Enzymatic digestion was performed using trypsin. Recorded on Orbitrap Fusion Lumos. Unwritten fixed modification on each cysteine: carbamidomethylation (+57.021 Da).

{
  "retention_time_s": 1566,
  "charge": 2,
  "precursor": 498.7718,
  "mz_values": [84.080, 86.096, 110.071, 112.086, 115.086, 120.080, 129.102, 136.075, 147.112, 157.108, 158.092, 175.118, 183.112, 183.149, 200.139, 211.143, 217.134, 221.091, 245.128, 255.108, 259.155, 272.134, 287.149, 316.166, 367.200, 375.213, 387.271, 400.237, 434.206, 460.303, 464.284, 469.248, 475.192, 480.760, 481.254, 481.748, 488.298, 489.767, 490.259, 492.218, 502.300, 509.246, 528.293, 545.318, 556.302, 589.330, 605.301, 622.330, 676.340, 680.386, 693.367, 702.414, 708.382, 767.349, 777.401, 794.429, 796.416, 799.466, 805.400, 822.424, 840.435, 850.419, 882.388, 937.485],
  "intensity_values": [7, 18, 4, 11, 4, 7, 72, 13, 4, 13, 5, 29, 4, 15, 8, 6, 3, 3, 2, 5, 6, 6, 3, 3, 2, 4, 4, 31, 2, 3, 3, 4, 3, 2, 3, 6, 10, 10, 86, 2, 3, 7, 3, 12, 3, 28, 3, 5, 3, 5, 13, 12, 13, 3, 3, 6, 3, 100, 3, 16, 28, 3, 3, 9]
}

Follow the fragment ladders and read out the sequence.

Taking the precursor at m/z 498.7718 with its charge of 2+, we get a neutral mass of 995.529 Da.

y ladder (C-terminus first), start = water + proton (19.018):
y1 175.118: +156.100 = R
y(n) 509.246: +334.128 = a gap (residues unknown)
y(n) 622.330: +113.084 = L/I
y(n) 693.367: +71.037 = A
y(n) 840.435: +147.068 = F
From the end of the y ladder to the whole peptide (MH+): 156.10 = R

Take a proton (1.007) as the start and read the b series from the N-terminus:
b(n) 375.213: +374.206 = a gap (residues unknown)
b(n) 488.298: +113.085 = L/I
b(n) 545.318: +57.020 = G
b(n) 708.382: +163.064 = Y
b(n) 822.424: +114.042 = N
How far from the last b ion to MH+ minus water? 156.10 = R

Peptide matched to the spectrum: RFAIGYNR, computed mass 995.530 Da. Telling L from I takes more than these masses.

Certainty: 99%
Ions assigned:
175.118,y(1) +R
509.246,y(4) +GYN
622.330,y(5) +I
693.367,y(6) +A
840.435,y(7) +F
375.213,b(3) +RFA
488.298,b(4) +I
545.318,b(5) +G
708.382,b(6) +Y
822.424,b(7) +N
157.108,y(1)-18
158.092,y(1)-17
272.134,y(2)-17
492.218,y(4)-17
605.301,y(5)-17
676.340,y(6)-17
287.149,b(2)-17
528.293,b(5)-17
805.400,b(7)-17
460.303,a(4)
680.386,a(6)
794.429,a(7)
489.767,p-18^2
490.259,p-17^2
221.091,internal-GY
86.096,imm(L/I)
112.086,imm(R-17)
120.080,imm(F)
136.075,imm(Y)